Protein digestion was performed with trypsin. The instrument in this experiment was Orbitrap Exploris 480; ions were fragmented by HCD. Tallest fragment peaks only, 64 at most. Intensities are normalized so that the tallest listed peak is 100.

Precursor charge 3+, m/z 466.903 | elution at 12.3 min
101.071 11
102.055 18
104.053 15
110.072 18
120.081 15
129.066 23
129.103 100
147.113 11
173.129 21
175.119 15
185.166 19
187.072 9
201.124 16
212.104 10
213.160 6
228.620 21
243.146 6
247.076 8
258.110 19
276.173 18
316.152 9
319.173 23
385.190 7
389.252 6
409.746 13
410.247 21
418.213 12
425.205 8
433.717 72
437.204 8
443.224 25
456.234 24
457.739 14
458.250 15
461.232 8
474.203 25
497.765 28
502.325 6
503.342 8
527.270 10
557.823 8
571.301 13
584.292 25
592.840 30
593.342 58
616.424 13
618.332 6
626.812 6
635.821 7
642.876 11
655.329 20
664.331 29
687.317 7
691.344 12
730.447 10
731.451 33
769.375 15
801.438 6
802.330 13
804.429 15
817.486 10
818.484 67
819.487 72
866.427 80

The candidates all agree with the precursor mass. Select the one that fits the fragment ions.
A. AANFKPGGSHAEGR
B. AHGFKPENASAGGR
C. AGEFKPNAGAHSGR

Option C, AGEFKPNAGAHSGR. In terms of matched b and y ions, the counts are 3 for A, 3 for B and 17 for C.

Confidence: 99%
Fragment assignments:
* 101.071 = a2
* 102.055 = imm. E
* 110.072 = imm. H
* 120.081 = imm. F
* 129.066 = b2
* 175.119 = y1
* 228.620 = y4²⁺
* 258.110 = b3
* 319.173 = y3
* 385.190 = y8²⁺
* 425.205 = y9-NH3²⁺
* 433.717 = y9²⁺
* 443.224 = y13³⁺
* 456.234 = y4
* 461.232 = precursor-NH3³⁺
* 497.765 = y10²⁺
* 527.270 = y5
* 571.301 = y11²⁺
* 584.292 = y6
* 626.812 = y12-H2O²⁺
* 635.821 = y12²⁺
* 655.329 = y7
* 664.331 = y13²⁺
* 769.375 = y8
* 866.427 = y9